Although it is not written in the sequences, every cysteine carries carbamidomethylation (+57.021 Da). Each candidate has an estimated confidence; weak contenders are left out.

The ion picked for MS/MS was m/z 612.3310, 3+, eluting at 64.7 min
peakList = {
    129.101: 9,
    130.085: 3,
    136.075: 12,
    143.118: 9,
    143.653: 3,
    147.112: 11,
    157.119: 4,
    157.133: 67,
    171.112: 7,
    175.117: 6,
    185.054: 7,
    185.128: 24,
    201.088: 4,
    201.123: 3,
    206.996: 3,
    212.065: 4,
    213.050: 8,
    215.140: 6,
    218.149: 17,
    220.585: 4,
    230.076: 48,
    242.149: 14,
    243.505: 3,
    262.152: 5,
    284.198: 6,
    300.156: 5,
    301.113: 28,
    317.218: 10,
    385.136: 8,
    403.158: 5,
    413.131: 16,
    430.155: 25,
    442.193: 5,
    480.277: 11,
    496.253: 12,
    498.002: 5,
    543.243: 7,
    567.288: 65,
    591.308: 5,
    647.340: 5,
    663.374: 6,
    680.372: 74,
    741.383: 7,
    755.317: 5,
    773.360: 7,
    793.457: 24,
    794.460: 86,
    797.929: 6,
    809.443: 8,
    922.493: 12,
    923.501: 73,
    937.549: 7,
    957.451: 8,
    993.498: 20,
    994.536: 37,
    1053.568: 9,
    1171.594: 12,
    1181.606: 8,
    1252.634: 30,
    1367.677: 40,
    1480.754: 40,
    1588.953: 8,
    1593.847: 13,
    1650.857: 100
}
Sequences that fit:
* ALGLLDAEDKDTIYVAK 99%
Modified residues: none
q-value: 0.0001
Protein match: Glutamine--fructose-6-phosphate aminotransferase [isomerizing] (glmS, P64227)
Residues: 158-174
Stretches of unproven order: A1-L2, E8-D9, D11-I13
Marked peaks: y1 at 147.112; y2 at 218.149; y3 at 317.218; y4 at 480.277; y7 at 809.443; y8 at 937.549; y10 at 1181.606; y10++ at 591.308; y11 at 1252.634; y12 at 1367.677; y13 at 1480.754; y14 at 1593.847; y15 at 1650.857; b2 at 185.128; b3 at 242.149; y1-H2O at 129.101; y1-NH3 at 130.085; y2-NH3 at 201.123; a2 at 157.133; int(LGL) at 284.198; int(LDA) at 300.156; imm. Y at 136.075

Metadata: Biological source: Staphylococcus aureus. Proteins were proteolysed with trypsin. The experiment used Orbitrap Fusion Lumos as its mass spectrometer.